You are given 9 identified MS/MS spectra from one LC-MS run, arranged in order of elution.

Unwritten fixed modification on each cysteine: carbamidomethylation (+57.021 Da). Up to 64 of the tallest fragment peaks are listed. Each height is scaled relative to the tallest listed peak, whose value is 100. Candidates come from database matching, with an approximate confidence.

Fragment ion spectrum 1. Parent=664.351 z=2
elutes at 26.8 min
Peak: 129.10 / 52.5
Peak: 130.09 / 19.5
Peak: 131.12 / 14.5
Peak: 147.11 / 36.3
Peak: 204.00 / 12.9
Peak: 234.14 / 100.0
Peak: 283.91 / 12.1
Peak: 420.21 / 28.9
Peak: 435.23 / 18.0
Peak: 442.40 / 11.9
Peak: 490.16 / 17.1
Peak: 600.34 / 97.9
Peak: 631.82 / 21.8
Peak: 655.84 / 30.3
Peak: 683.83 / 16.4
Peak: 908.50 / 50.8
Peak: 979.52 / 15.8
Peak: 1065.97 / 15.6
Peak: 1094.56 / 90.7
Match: LQGRPQLDADSK, 90%
Mods: none
Chemical formula: C55H94N18O20
Matched intensity: 62%
Protein: Nucleotide-binding protein-like (AXG93_789s1020, A0A176VGN4)
Observed mass: 1326.687 Da
Order not fixed by the main ion series: L1-D8, A9-D10
Peaks accounted for:
  129.10 y1-H2O
  130.09 y1-NH3
  147.11 y1
  234.14 y2
  420.21 y4
  655.84 prec-NH3++
  908.50 b8
  1094.56 b10

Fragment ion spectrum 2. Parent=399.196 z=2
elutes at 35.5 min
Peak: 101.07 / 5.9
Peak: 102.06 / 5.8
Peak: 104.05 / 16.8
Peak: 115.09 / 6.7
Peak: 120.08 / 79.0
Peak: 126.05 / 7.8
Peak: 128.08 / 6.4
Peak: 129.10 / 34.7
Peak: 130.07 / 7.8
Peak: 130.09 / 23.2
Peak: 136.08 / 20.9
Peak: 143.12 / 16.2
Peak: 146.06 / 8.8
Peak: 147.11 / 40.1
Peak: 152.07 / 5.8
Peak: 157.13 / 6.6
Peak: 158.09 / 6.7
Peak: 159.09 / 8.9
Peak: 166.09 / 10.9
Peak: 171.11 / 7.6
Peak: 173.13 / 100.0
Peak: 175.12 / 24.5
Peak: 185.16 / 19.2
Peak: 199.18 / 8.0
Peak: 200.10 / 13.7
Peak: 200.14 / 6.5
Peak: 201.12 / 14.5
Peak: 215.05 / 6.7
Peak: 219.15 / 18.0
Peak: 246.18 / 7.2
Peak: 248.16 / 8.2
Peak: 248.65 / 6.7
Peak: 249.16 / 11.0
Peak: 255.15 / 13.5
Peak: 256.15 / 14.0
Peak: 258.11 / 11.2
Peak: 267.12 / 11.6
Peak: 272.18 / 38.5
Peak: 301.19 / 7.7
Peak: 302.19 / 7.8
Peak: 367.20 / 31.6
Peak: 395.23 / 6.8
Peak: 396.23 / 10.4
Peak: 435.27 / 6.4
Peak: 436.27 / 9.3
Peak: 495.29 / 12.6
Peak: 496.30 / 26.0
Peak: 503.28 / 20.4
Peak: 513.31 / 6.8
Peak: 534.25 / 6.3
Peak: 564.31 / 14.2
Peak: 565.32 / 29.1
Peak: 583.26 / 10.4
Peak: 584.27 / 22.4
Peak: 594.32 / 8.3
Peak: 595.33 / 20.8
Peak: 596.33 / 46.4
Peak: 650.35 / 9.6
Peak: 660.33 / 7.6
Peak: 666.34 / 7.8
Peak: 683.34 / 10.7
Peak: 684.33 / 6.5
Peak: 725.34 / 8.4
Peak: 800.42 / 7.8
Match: M(+15.99)FGEAVK, 98%
Mods: oxidation on M1
Chemical formula: C35H56N8O11S
Matched intensity: 29%
Observed mass: 796.377 Da
Order not fixed by the main ion series: G3-A5
Peaks accounted for:
  102.06 immonium E
  104.05 immonium M
  120.08 immonium F
  129.10 y1-H2O
  130.09 y1-NH3
  147.11 y1
  246.18 y2
  258.11 internal-GEA
  267.12 a2
  367.20 prec-CH4SO++
  503.28 y5
  650.35 y6

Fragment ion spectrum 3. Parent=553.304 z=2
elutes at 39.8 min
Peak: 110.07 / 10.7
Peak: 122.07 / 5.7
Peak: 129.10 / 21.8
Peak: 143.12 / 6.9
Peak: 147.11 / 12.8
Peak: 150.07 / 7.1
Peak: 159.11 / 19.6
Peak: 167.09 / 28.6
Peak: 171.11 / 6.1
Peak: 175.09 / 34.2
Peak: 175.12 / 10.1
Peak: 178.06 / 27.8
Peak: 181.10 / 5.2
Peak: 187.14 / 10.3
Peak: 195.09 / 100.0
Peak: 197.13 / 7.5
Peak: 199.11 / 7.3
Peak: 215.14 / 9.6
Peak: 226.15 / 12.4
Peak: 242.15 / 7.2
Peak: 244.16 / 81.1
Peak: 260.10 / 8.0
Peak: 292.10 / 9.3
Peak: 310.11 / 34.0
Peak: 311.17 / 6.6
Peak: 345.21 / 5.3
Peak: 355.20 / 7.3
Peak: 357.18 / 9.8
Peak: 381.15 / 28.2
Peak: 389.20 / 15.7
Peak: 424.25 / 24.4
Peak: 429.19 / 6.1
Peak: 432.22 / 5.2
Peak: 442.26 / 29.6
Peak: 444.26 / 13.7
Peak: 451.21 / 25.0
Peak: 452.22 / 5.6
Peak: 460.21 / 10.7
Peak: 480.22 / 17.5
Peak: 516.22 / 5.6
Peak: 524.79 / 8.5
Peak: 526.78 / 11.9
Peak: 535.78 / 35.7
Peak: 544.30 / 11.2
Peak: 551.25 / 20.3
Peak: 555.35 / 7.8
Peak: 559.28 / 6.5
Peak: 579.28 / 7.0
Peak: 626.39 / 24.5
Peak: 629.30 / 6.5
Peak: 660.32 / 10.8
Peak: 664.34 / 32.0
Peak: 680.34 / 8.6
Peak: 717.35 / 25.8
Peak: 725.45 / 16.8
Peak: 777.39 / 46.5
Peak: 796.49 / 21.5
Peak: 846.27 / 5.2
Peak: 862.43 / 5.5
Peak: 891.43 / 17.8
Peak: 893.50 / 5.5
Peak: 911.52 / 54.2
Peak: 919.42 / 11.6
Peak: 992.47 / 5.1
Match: GHDAVALPTPK, 99%
Mods: none
Chemical formula: C49H80N14O15
Matched intensity: 61%
Observed mass: 1104.593 Da
Order not fixed by the main ion series: none
Peaks accounted for:
  110.07 immonium H
  129.10 y1-H2O
  143.12 internal-AV-CO
  147.11 y1
  167.09 a2
  171.11 internal-AV
  181.10 internal-PT-H2O
  195.09 b2
  199.11 internal-PT
  226.15 y2-H2O
  242.15 internal-AVA
  244.16 y2
  292.10 b3-H2O
  310.11 b3
  345.21 y3
  357.18 internal-DAVA
  381.15 b4
  424.25 y4-H2O
  442.26 y4
  452.22 a5
  480.22 b5
  524.79 y10++
  544.30 prec-H2O++
  551.25 b6
  555.35 y5
  626.39 y6
  664.34 b7
  725.45 y7
  796.49 y8
  862.43 b9
  893.50 y9-H2O
  911.52 y9
Likely also present: LTNPTFQER (2+), giving y1 175.12, b2 215.14, y3 432.22, y4 579.28, y5 680.34, y6 777.39, y7 891.43, y8 992.47

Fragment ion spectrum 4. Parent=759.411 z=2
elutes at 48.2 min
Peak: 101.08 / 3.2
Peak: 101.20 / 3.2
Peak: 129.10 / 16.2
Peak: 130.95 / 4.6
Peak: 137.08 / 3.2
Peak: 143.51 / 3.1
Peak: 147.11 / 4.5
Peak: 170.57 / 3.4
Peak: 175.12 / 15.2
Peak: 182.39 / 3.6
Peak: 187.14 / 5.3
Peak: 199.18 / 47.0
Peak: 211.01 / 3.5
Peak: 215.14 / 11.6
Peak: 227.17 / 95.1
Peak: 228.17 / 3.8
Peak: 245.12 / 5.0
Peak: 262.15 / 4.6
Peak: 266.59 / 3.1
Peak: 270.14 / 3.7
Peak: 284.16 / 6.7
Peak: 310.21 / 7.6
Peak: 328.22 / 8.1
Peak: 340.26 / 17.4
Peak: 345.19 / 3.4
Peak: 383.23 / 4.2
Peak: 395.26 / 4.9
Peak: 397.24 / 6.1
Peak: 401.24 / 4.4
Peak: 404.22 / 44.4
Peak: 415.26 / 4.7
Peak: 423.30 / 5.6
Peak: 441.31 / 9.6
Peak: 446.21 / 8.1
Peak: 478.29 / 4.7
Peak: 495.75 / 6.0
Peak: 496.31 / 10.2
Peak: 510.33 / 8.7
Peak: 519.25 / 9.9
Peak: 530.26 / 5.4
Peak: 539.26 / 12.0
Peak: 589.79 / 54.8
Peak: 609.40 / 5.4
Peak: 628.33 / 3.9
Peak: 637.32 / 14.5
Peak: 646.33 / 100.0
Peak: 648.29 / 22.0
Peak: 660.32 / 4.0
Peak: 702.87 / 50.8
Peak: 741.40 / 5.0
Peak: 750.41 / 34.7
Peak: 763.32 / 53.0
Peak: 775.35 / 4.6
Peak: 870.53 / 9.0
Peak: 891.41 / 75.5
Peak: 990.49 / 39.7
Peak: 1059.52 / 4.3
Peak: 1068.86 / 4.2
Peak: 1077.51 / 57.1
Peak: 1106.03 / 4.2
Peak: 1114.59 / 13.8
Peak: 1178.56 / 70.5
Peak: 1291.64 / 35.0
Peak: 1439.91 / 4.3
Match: ILLTSVKDEDAASR, 99%
Mods: none
Chemical formula: C64H112N18O24
Matched intensity: 87%
Protein: Uncharacterized protein (AXG93_1865s1270, A0A176WGR3)
Observed mass: 1516.807 Da
Order not fixed by the main ion series: none
Peaks accounted for:
  175.12 y1
  187.14 internal-LT-CO
  199.18 a2
  215.14 internal-LT
  227.17 b2
  245.12 y2-NH3
  262.15 y2
  310.21 internal-LLT-H2O
  328.22 internal-LLT
  340.26 b3
  401.24 internal-LTSV
  404.22 y4
  415.26 internal-LLTS
  423.30 b4-H2O
  441.31 b4
  446.21 y8++
  495.75 y9++
  510.33 b5-H2O
  519.25 y5
  539.26 y10++
  589.79 y11++
  609.40 b6-H2O
  637.32 y12-H2O++
  646.33 y12++
  648.29 y6
  702.87 y13++
  750.41 prec-H2O++
  763.32 y7
  870.53 b8
  891.41 y8
  990.49 y9
  1077.51 y10
  1114.59 b10
  1178.56 y11
  1291.64 y12

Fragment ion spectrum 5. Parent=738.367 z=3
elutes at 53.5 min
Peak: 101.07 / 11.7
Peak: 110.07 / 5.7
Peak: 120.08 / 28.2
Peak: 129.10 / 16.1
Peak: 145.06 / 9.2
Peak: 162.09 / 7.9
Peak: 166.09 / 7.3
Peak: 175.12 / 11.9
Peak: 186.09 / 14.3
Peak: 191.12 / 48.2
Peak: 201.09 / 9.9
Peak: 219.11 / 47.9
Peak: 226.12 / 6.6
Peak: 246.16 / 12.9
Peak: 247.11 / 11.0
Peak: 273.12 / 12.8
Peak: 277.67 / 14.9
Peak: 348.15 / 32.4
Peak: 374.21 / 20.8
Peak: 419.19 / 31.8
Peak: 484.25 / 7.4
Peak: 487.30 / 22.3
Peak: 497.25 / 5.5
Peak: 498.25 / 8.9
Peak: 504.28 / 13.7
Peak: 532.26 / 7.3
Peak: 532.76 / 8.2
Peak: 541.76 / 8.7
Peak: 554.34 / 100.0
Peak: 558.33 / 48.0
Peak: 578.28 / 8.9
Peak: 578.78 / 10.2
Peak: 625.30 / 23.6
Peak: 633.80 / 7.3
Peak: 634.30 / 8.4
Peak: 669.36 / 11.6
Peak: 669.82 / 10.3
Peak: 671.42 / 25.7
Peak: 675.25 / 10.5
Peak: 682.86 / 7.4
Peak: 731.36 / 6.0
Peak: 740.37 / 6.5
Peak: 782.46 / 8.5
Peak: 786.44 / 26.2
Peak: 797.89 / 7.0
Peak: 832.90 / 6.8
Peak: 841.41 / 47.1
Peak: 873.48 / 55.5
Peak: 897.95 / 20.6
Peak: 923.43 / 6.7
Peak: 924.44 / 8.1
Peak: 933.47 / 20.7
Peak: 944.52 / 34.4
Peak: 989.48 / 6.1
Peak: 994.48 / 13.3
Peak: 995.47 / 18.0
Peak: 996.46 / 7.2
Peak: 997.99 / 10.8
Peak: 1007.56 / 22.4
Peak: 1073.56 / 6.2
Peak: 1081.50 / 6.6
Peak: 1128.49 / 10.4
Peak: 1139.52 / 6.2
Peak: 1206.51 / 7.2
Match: AFEAISDDDKNPQLDPGRPK, 99%
Mods: none
Chemical formula: C95H149N27O34
Matched intensity: 48%
Protein: monogalactosyldiacylglycerol synthase (AXG93_3217s1070, A0A176VXL3)
Observed mass: 2212.079 Da
Order not fixed by the main ion series: A1-F2, D9-N11, P12-D15, P16-K20
Peaks accounted for:
  101.07 immonium Q
  120.08 immonium F
  129.10 y1-H2O
  191.12 a2
  201.09 internal-EA
  219.11 b2
  226.12 internal-PQ
  277.67 y5++
  348.15 b3
  419.19 b4
  504.28 y9++
  554.34 y5
  682.86 y12++
  740.37 y13++
  797.89 y14++
  832.90 y15-NH3++
  841.41 y15++
  897.95 y16++
  933.47 y17++
  989.48 y18-NH3++
  997.99 y18++
  1007.56 y9
Likely also present: VM(+15.99)IHQPSGGASGQASDIAIQAR (3+), giving y1 175.12, y2 246.16, b2 247.11, y3 374.21, y4 487.30, b4 497.25, y5 558.33, y6 671.42, y7 786.44, y8 873.48, b9 923.43, y9 944.52, b10 994.48, b11 1081.50

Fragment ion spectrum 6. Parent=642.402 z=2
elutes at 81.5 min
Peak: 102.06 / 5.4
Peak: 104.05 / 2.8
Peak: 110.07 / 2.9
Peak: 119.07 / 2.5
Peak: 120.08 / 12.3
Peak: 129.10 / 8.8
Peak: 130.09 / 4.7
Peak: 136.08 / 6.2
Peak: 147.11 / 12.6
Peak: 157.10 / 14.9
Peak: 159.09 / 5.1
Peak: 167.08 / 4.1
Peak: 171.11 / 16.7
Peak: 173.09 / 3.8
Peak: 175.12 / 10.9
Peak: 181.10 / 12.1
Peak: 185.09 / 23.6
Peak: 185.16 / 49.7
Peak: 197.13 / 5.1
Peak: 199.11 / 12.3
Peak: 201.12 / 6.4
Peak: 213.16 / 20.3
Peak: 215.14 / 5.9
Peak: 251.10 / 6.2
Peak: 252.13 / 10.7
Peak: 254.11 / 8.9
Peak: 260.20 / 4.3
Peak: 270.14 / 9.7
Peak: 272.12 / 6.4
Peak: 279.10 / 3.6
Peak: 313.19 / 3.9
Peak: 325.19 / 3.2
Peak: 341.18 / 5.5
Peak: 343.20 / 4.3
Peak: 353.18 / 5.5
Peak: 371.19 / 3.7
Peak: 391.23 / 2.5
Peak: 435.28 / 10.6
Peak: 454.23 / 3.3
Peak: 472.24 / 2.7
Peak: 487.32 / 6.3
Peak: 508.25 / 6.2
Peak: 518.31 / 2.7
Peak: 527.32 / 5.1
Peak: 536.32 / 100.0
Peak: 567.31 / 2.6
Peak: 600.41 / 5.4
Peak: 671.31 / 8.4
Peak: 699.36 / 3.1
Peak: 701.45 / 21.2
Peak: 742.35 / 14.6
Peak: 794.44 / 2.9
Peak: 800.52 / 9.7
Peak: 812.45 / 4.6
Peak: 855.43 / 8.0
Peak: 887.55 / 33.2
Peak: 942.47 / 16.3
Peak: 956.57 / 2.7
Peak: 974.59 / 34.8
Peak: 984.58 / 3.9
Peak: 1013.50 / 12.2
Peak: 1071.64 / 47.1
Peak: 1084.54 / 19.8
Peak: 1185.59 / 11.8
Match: IVPSSVTINLLK, 99%
Mods: none
Chemical formula: C59H106N14O17
Matched intensity: 63%
Protein: UMP-CMP kinase (AXG93_2265s1060, A0A176WCD6)
Observed mass: 1282.789 Da
Order not fixed by the main ion series: I1-V2, N9-L10
Peaks accounted for:
  129.10 y1-H2O
  130.09 y1-NH3
  147.11 y1
  157.10 internal-PS-CO
  167.08 internal-PS-H2O
  185.09 internal-PS
  185.16 a2
  197.13 internal-VP
  201.12 internal-VT
  213.16 b2
  215.14 internal-TI
  254.11 internal-PSS-H2O
  260.20 y2
  272.12 internal-PSS
  371.19 internal-VPSS
  435.28 y8-H2O++
  472.24 internal-PSSVT
  487.32 y4
  527.32 y10-H2O++
  536.32 y10++
  600.41 y5
  701.45 y6
  800.52 y7
  887.55 y8
  956.57 y9-H2O
  974.59 y9
  1071.64 y10

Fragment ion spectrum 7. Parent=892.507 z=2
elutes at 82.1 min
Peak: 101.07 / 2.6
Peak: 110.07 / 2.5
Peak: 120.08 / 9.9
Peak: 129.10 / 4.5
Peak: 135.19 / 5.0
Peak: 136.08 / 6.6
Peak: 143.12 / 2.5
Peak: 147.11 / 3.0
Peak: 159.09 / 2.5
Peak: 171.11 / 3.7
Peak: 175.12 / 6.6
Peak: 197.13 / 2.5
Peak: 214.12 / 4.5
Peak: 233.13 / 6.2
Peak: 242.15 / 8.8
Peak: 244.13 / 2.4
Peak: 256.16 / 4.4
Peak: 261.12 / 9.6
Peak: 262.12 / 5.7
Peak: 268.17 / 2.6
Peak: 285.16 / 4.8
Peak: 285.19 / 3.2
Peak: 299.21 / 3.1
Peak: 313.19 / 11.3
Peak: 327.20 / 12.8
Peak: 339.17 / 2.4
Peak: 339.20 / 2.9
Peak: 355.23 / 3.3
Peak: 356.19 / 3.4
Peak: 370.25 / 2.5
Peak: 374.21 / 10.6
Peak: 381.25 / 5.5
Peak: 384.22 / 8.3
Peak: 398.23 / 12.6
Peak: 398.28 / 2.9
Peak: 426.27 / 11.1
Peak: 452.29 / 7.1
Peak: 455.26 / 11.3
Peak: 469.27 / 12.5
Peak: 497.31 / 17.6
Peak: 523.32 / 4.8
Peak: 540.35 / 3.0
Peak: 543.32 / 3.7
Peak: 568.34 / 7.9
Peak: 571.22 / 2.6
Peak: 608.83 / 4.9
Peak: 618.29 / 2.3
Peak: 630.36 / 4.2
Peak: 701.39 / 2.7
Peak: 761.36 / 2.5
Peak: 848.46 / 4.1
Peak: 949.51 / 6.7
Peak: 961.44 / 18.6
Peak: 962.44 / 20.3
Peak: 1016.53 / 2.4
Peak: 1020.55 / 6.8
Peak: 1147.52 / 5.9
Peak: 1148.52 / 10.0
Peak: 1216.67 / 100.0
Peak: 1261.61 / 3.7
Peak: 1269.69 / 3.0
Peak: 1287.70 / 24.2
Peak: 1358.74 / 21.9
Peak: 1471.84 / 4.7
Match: VAAALAAPVATFASPTAVR, 99%
Mods: none
Chemical formula: C81H134N22O23
Matched intensity: 58%
Observed mass: 1782.999 Da
Order not fixed by the main ion series: V1-A2, P8-V9, P15-V18
Peaks accounted for:
  120.08 immonium F
  143.12 a2
  171.11 b2
  175.12 y1
  197.13 internal-PV
  214.12 internal-AAA
  242.15 b3
  256.16 internal-AAL
  268.17 internal-APV
  285.19 a4
  313.19 b4
  327.20 internal-AAAL
  339.20 internal-AAPV
  398.28 a5
  426.27 b5
  497.31 b6
  540.35 a7
  543.32 y5
  568.34 b7
  608.83 y12++
  630.36 y6
  701.39 y7
  848.46 y8
  949.51 y9
  1020.55 y10
  1216.67 y12
  1269.69 y13-H2O
  1287.70 y13
  1358.74 y14

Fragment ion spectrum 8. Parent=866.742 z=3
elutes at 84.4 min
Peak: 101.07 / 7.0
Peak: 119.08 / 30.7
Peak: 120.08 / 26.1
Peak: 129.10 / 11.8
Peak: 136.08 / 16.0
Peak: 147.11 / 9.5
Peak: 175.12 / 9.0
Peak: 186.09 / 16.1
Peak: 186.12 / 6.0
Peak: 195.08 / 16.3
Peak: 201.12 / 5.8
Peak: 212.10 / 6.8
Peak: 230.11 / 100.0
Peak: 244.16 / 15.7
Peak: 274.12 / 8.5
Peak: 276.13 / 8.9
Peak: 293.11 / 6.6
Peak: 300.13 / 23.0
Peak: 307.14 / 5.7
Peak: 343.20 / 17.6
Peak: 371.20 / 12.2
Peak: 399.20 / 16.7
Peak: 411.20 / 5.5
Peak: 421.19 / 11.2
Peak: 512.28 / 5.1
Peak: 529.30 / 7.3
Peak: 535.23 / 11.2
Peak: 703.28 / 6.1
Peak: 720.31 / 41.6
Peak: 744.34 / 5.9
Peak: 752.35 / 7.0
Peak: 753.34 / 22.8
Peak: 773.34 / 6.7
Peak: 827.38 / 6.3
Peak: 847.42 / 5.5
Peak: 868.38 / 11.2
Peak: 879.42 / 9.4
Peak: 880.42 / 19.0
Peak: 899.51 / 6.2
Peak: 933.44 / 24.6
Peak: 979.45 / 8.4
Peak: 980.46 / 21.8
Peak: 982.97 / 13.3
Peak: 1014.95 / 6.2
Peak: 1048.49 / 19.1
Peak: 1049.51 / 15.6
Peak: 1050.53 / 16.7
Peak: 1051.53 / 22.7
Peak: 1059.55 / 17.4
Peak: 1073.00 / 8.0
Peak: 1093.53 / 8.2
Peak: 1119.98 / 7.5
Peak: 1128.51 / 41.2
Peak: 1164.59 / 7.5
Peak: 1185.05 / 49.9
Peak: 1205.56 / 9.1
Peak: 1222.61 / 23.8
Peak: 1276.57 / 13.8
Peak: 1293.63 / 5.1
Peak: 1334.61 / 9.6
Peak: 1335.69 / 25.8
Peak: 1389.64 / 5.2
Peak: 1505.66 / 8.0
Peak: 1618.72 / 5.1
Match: TQICMVGDRLDTDILFGQNGGCK, 99%
Mods: only the fixed ones
Chemical formula: C107H176N32O37S3
Matched intensity: 51%
Observed mass: 2597.204 Da
Order not fixed by the main ion series: T1-Q2, G7-D8, R9-D13, L15-F16, G17-Q18
Peaks accounted for:
  101.07 immonium Q
  120.08 immonium F
  129.10 y1-H2O
  147.11 y1
  212.10 b2-H2O
  230.11 b2
  274.12 internal-IC
  307.14 y2
  343.20 b3
  421.19 y4
  535.23 y5
  703.28 y7-NH3
  720.31 y7
  744.34 b13-H2O++
  753.34 b13++
  847.42 y15++
  933.44 y17++
  980.46 y9
  982.97 y18++
  1048.49 y19++
  1093.53 y10
  1119.98 y20-NH3++
  1128.51 y20++
  1185.05 y21++
  1505.66 b13
Likely also present: ANNVLYCSGILGLDPK (2+), giving b2 186.09, y2 244.16, b3 300.13, b4 399.20, b5 512.28, y5 529.30, y10 1059.55, y11 1222.61, y12 1335.69

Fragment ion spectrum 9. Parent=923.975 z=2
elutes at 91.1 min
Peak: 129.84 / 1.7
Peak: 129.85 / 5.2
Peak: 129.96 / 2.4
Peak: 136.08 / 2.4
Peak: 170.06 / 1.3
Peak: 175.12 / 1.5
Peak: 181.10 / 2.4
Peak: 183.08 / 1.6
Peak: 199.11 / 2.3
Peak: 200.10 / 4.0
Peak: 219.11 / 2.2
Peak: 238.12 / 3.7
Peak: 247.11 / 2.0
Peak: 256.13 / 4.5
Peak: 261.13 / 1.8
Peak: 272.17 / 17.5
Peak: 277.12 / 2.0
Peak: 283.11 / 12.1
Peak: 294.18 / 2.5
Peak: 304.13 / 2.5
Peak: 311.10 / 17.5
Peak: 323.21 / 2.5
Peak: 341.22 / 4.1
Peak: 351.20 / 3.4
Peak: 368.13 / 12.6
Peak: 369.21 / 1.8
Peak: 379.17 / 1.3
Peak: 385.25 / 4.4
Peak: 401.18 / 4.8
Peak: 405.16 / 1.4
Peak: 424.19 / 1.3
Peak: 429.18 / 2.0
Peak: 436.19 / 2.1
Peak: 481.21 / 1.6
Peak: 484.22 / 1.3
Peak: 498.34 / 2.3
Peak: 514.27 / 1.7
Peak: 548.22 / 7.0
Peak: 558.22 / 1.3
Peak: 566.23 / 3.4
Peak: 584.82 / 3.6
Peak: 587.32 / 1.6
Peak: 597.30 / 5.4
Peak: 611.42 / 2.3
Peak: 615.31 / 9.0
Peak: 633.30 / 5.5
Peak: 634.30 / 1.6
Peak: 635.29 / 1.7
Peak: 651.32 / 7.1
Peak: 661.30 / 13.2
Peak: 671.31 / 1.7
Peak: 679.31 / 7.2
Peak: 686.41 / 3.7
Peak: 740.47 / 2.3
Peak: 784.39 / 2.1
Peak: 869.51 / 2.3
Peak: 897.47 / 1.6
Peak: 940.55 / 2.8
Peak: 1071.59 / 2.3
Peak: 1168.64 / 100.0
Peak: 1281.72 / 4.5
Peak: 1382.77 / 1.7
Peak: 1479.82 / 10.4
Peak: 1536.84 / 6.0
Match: M(+15.99)YGPTIPMAEEILIPR, 99%
Mods: oxidation on M1
Chemical formula: C83H135N19O24S2
Matched intensity: 80%
Observed mass: 1845.935 Da
Order not fixed by the main ion series: M1-Y2
Peaks accounted for:
  136.08 immonium Y
  175.12 y1
  181.10 internal-PT-H2O
  199.11 internal-PT
  238.12 internal-GPT-H2O
  247.11 b2-CH4SO
  256.13 internal-GPT
  272.17 y2
  283.11 a2
  304.13 b3-CH4SO
  311.10 b2
  368.13 b3
  369.21 internal-GPTI
  385.25 y3
  401.18 b4-CH4SO
  429.18 internal-PMAE
  498.34 y4
  548.22 b5-H2O
  558.22 internal-PMAEE
  566.23 b5
  584.82 y10++
  611.42 y5
  615.31 b6-CH4SO
  651.32 a6
  661.30 b6-H2O
  671.31 internal-PMAEEI
  679.31 b6
  740.47 y6
  869.51 y7
  940.55 y8
  1071.59 y9
  1168.64 y10
  1281.72 y11
  1382.77 y12
  1479.82 y13
  1536.84 y14

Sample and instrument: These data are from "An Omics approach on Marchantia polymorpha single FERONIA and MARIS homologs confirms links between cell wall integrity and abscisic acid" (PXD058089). The material is from Marchantia polymorpha. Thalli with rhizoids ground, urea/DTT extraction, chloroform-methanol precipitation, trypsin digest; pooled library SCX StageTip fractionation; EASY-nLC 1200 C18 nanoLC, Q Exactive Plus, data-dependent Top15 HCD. Experimental condition: run type: fraction series; material: thallus with rhizoids; pooled conditions: Tak-1, Tak-2, Mpfer-1, Mpmri-1; extract: strong cation exchange fractionation; fraction: SCX fraction 7. Peptides were generated by digestion with trypsin. Instrument and fragmentation method: Q Exactive Plus, HCD.